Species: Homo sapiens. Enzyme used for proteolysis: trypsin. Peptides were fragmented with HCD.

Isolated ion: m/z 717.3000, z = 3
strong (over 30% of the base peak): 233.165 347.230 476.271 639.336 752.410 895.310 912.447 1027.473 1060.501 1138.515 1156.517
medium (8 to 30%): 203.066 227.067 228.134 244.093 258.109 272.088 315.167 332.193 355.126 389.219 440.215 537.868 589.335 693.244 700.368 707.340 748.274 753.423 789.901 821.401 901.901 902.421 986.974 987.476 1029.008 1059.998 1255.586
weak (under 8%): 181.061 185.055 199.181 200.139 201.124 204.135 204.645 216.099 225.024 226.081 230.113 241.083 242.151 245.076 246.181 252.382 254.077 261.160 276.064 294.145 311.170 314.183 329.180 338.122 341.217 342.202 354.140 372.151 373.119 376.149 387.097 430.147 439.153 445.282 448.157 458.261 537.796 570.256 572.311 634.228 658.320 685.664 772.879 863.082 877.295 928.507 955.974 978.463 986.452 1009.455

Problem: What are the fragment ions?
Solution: b2-H2O 185.055, internal TV 201.124, b2 203.066, internal SQ 216.099, internal EN-H2O 226.081, internal ED-H2O 227.067, internal QE-CO 230.113, internal EN 244.093, internal ED 245.076, y2 246.181, internal QE 258.109, b3-H2O 272.088, internal DC[+57.0215] 276.064, y3 347.230, internal QEN-H2O 354.140, internal QEN 372.151, y4-H2O 458.261, y4 476.271, b6 634.228, y5 639.336, b7 748.274, b8-H2O 877.295, b8 895.310, y7 912.447, y8-H2O 1009.455, y8 1027.473, y9-H2O 1138.515, y9 1156.517, y10 1255.586

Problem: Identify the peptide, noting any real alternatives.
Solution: DSSSQENM[+15.9949]VEDC[+57.0215]LYETVK, very high

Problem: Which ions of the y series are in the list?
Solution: y2, y3, y4, y5, y7, y8, y9 and y10.

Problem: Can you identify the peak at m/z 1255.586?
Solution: That peak, m/z 1255.586, is y10: the last 10 residues (VEDCLYETVK), charge 1+.